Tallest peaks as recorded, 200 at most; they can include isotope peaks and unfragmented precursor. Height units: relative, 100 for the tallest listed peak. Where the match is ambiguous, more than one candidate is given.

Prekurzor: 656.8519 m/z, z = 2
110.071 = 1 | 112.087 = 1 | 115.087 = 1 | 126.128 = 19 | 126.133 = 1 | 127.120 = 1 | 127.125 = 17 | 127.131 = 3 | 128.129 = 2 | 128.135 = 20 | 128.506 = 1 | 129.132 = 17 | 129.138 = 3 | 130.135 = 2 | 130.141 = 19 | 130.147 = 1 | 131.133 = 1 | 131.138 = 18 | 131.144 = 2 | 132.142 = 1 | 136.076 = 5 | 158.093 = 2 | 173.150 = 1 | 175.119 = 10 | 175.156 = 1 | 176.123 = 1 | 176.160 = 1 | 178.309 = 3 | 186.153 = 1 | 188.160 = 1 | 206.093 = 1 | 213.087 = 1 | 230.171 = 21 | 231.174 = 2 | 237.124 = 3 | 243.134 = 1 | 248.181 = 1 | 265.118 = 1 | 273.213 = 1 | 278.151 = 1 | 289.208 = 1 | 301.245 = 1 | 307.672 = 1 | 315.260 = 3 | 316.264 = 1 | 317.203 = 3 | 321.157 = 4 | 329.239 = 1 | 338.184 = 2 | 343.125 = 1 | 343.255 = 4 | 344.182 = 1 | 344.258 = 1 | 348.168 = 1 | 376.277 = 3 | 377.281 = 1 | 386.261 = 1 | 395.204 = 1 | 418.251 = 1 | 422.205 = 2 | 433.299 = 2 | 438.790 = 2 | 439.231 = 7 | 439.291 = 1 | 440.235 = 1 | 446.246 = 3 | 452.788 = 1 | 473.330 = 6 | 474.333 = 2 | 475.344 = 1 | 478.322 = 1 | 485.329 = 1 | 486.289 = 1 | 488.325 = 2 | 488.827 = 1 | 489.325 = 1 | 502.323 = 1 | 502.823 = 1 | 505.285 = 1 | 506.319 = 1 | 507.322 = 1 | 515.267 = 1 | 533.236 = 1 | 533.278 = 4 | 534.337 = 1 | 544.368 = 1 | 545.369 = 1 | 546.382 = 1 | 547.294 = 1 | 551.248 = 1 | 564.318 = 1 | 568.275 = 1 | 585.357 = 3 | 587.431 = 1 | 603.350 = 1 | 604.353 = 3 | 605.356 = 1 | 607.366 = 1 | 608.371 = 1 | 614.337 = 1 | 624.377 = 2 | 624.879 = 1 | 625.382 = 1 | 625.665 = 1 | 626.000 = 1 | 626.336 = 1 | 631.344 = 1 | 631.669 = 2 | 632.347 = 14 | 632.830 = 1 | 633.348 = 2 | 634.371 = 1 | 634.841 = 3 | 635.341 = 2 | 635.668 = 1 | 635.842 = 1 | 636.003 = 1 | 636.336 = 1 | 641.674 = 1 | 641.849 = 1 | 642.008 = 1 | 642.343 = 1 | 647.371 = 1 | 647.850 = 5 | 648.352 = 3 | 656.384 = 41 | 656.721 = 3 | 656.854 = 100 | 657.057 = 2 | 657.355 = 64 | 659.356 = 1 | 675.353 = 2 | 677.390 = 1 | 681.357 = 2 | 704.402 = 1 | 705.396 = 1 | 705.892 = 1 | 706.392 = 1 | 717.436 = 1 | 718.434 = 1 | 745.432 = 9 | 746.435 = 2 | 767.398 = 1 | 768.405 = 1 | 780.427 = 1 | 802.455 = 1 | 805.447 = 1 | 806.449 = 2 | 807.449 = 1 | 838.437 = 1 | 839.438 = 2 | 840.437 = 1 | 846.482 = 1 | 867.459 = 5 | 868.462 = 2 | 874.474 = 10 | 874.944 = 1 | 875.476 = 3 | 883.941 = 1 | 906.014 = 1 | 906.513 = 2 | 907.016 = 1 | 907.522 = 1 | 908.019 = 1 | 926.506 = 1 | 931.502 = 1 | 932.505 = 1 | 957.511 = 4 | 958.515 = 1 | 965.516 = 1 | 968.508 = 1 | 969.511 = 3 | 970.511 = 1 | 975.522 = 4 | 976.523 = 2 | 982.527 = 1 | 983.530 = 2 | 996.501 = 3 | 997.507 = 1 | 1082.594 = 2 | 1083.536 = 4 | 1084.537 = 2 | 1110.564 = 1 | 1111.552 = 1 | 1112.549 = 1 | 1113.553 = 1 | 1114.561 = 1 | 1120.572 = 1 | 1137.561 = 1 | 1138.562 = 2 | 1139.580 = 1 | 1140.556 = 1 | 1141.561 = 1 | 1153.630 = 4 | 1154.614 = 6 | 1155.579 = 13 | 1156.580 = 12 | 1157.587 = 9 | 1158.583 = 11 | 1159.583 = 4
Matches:
#1 (+229.16)-SESVIETYR - near certain
Chemical formula: C54[13C]4H94N13[15N]O20
Theoretical neutral mass: 1311.6873 Da
Bond coverage: 8 of 8
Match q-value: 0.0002
Residues whose order the peaks leave open: none
Fragment annotation:
y1	175.12
y2	338.18
y3	439.23
y4	568.28
y5	681.36
y6	780.43
y7	867.46
y8	996.50
b1	317.20
b2	446.25
b3	533.28
b4	632.35
b5	745.43
b6	874.47
b7	975.52
y1-NH3	158.09
y2-NH3	321.16
y3-NH3	422.21
y4-NH3	551.25
b3-H2O	515.27
b4-H2O	614.34
b7-H2O	957.51
b8-H2O	1120.57
a1	289.21
a2	418.25
a3	505.29
a4	604.35
a5	717.44
a6	846.48
parent-H2O++	647.85
parent++	656.85
IET internal	344.18
imm(R-NH3)	112.09
imm(Y)	136.08
cleaved tag	230.17
reporter ion	126.13
reporter ion	126.13
reporter ion	127.12
reporter ion	127.13
reporter ion	127.13
reporter ion	128.13
reporter ion	128.14
reporter ion	129.13
reporter ion	129.14
reporter ion	130.14
reporter ion	130.14
reporter ion	130.15
reporter ion	131.13
reporter ion	131.14
reporter ion	131.14
reporter ion isotope	132.14
y1 isotope	176.12
cleaved tag isotope	231.17
y3 isotope	440.24
a4 isotope	605.36
b4 isotope	633.35
parent-H2O++ isotope	648.35
parent++ isotope	657.36
b5 isotope	746.44
y7 isotope	868.46
b6 isotope	875.48
b7-H2O isotope	958.52
b7 isotope	976.52
y8 isotope	997.51

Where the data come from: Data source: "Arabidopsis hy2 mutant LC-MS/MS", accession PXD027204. Organism(s): Arabidopsis thaliana. Sample details: strain: Col-4; material: seedlings; genotype: wild type; medium: half-strength Murashige and Skoog, 1% sucrose, agar; fraction: 5. Cleaved with trypsin. Instrument and fragmentation method: Orbitrap Fusion Lumos, HCD.